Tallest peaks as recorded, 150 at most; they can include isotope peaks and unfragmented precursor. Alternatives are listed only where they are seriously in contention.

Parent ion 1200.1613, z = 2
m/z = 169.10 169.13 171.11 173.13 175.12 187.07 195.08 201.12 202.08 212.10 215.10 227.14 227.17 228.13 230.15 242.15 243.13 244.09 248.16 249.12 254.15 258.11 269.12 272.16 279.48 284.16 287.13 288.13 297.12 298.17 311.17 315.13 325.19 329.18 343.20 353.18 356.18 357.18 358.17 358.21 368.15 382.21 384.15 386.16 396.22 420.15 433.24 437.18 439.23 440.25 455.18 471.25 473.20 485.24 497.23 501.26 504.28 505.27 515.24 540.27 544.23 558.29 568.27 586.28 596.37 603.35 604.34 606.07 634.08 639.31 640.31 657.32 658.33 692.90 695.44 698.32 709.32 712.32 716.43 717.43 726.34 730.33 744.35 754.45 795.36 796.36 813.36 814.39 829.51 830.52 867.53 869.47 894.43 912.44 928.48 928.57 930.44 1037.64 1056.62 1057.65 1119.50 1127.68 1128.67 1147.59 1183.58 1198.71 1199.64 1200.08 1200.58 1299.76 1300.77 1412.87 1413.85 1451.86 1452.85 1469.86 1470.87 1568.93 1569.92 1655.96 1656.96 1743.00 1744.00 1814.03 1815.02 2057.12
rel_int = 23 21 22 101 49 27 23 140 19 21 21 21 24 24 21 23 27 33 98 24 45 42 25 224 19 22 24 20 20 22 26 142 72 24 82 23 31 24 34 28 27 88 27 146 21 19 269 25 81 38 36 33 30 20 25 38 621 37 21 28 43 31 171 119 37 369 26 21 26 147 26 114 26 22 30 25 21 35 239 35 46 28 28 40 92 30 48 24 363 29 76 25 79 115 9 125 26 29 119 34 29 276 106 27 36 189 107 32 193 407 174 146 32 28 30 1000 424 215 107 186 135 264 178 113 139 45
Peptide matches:
#1 SLAAGGEASSVGLTAAQVLLVAGQTK: almost certain, 99%
Mods: none | Monoisotopic mass: 2398.3068 Da | Precursor error: +0.5 ppm | Explained intensity: 72% | Protein match: Coatomer subunit epsilon (COPIepsilon, B7FUJ7) | Species: Phaeodactylum tricornutum | Precursor neutral mass: 2398.308 Da | Order not fixed by the main ion series: S1-L2, G5-E7, G12-L13, T14-A15, A16-Q17, G23-Q24, T25-K26
Assignments: 248.16 -> y2; 433.24 -> y4; 504.28 -> y5; 603.35 -> y6; 716.43 -> y7; 829.51 -> y8; 928.57 -> y9; 1127.68 -> y11; 1299.76 -> y13; 1469.86 -> y15; 1568.93 -> y16; 1655.96 -> y17; 1743.00 -> y18; 1814.03 -> y19; 2057.12 -> y22; 201.12 -> b2; 272.16 -> b3; 343.20 -> b4; 586.28 -> b7; 657.32 -> b8; 744.35 -> b9; 930.44 -> b11; 230.15 -> y2-H2O; 358.21 -> y3-H2O; 1451.86 -> y15-H2O; 1452.85 -> y15-NH3; 254.15 -> b3-H2O; 325.19 -> b4-H2O; 382.21 -> b5-H2O; 439.23 -> b6-H2O; 568.27 -> b7-H2O; 639.31 -> b8-H2O; 726.34 -> b9-H2O; 813.36 -> b10-H2O; 912.44 -> b11-H2O; 1183.58 -> b14-H2O; 173.13 -> a2; 558.29 -> a7; 171.11 -> GL internal; 187.07 -> GE internal; 227.17 -> LL internal; 228.13 -> QV internal; 244.09 -> GGE internal; 258.11 -> GEA internal; 269.12 -> GQT-H2O internal; 287.13 -> GQT internal; 505.27 -> y5 isotope; 604.34 -> y6 isotope; 640.31 -> b8-H2O isotope; 717.43 -> y7 isotope; 830.52 -> y8 isotope; 1300.77 -> y13 isotope; 1470.87 -> y15 isotope; 1656.96 -> y17 isotope; 1744.00 -> y18 isotope; 1815.02 -> y19 isotope

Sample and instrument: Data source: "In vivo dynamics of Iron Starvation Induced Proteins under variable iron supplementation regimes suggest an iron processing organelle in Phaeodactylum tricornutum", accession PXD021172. Sample source (organism): Phaeodactylum tricornutum. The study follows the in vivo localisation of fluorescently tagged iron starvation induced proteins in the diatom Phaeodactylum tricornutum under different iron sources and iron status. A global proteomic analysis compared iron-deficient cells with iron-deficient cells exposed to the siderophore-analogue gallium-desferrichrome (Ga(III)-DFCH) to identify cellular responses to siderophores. Experimental condition: material: cells. Enzyme: trypsin. Spectrometer: Q Exactive Plus.